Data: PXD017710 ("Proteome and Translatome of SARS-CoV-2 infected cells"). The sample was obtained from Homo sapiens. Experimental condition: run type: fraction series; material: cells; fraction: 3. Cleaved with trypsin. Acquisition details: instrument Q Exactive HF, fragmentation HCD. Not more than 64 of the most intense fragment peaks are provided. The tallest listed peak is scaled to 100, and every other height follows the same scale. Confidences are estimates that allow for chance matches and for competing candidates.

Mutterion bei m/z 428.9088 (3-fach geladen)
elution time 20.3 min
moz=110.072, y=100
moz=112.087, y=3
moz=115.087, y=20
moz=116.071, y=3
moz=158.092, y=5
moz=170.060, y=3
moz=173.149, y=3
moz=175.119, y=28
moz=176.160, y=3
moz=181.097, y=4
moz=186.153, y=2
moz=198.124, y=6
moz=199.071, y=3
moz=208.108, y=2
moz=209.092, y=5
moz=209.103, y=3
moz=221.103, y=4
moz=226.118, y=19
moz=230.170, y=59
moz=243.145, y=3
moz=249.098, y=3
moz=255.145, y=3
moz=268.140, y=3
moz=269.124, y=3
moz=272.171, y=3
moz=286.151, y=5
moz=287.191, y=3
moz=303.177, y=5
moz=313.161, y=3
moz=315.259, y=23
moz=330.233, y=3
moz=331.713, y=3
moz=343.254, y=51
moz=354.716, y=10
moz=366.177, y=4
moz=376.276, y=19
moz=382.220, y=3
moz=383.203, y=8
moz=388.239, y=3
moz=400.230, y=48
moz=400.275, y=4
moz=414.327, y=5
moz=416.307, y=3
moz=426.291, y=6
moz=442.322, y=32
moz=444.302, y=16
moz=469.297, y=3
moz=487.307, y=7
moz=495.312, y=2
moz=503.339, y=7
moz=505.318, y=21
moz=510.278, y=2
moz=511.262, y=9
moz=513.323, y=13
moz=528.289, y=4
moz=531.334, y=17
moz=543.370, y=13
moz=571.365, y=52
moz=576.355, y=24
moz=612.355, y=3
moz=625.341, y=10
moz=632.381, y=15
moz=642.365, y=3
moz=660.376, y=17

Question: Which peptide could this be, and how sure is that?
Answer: [+229.1629]-LTSEPQPQR
Certainty: 99%

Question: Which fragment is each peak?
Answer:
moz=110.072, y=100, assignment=n/a
moz=112.087, y=3, assignment=R-NH3 immonium
moz=115.087, y=20, assignment=n/a
moz=116.071, y=3, assignment=n/a
moz=158.092, y=5, assignment=y1-NH3
moz=170.060, y=3, assignment=n/a
moz=173.149, y=3, assignment=n/a
moz=175.119, y=28, assignment=y1
moz=176.160, y=3, assignment=n/a
moz=181.097, y=4, assignment=n/a
moz=186.153, y=2, assignment=n/a
moz=198.124, y=6, assignment=n/a
moz=199.071, y=3, assignment=n/a
moz=208.108, y=2, assignment=n/a
moz=209.092, y=5, assignment=n/a
moz=209.103, y=3, assignment=n/a
moz=221.103, y=4, assignment=n/a
moz=226.118, y=19, assignment=n/a
moz=230.170, y=59, assignment=whole tag
moz=243.145, y=3, assignment=n/a
moz=249.098, y=3, assignment=n/a
moz=255.145, y=3, assignment=n/a
moz=268.140, y=3, assignment=n/a
moz=269.124, y=3, assignment=n/a
moz=272.171, y=3, assignment=n/a
moz=286.151, y=5, assignment=y2-NH3
moz=287.191, y=3, assignment=n/a
moz=303.177, y=5, assignment=y2
moz=313.161, y=3, assignment=n/a
moz=315.259, y=23, assignment=a1
moz=330.233, y=3, assignment=n/a
moz=331.713, y=3, assignment=n/a
moz=343.254, y=51, assignment=b1
moz=354.716, y=10, assignment=n/a
moz=366.177, y=4, assignment=n/a
moz=376.276, y=19, assignment=n/a
moz=382.220, y=3, assignment=y3-H2O
moz=383.203, y=8, assignment=y3-NH3
moz=388.239, y=3, assignment=n/a
moz=400.230, y=48, assignment=y3
moz=400.275, y=4, assignment=n/a
moz=414.327, y=5, assignment=n/a
moz=416.307, y=3, assignment=a2
moz=426.291, y=6, assignment=b2-H2O
moz=442.322, y=32, assignment=n/a
moz=444.302, y=16, assignment=b2
moz=469.297, y=3, assignment=n/a
moz=487.307, y=7, assignment=n/a
moz=495.312, y=2, assignment=n/a
moz=503.339, y=7, assignment=a3
moz=505.318, y=21, assignment=n/a
moz=510.278, y=2, assignment=y4-H2O
moz=511.262, y=9, assignment=y4-NH3
moz=513.323, y=13, assignment=b3-H2O
moz=528.289, y=4, assignment=y4
moz=531.334, y=17, assignment=b3
moz=543.370, y=13, assignment=n/a
moz=571.365, y=52, assignment=n/a
moz=576.355, y=24, assignment=n/a
moz=612.355, y=3, assignment=n/a
moz=625.341, y=10, assignment=y5
moz=632.381, y=15, assignment=a4
moz=642.365, y=3, assignment=b4-H2O
moz=660.376, y=17, assignment=b4

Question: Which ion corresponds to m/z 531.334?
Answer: The identity of the m/z 531.334 peak is b3: the first 3 residues (LTS), charge 1+.

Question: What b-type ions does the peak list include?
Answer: b1, b2, b3 and b4.

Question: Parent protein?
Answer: Ras-related protein Rab-14 (RAB14, P61106), residues 202 to 210.

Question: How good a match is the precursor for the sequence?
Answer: Error in ppm: +0.7 (calculated m/z 428.9085).